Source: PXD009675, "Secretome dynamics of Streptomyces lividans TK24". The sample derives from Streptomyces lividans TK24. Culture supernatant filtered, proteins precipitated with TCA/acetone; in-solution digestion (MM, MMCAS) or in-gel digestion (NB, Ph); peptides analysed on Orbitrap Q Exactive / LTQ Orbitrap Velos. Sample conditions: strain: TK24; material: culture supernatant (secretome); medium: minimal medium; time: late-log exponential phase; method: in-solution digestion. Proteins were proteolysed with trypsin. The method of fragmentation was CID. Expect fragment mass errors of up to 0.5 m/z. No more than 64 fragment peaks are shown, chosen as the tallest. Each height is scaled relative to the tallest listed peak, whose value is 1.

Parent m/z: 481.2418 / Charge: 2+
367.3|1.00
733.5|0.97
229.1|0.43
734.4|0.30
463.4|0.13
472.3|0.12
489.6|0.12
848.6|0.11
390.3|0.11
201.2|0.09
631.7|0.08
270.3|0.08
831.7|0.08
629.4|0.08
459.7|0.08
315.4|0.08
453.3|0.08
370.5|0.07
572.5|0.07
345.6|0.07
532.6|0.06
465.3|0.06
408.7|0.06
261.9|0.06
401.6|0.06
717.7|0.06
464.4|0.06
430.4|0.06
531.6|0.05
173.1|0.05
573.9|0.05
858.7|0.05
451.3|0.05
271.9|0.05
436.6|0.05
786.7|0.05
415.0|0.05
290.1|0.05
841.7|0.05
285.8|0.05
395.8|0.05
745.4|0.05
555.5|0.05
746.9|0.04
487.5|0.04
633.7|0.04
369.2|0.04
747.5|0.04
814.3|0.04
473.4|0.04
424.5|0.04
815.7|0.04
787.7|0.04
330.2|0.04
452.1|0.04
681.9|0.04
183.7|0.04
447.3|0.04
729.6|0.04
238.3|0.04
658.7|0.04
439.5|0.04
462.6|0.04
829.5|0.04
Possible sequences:
#1 IDPM(ox)VQSR | confident
Calculated monoisotopic mass: 960.4699 Da
Precursor error: -0.9 ppm
Matched intensity: 50%
Backbone bonds with an ion: 4 of 7
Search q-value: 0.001
Species: Streptomyces lividans
Neutral mass: 960.469 Da
Order not fixed by the main ion series: P3-M4, Q6-R8
Annotated peaks: {"a2": 201.2, "b2": 229.1, "y6²⁺": 367.3, "y3": 390.3, "y4": 489.6, "y6": 733.5, "y6+i": 734.4, "y7": 848.6}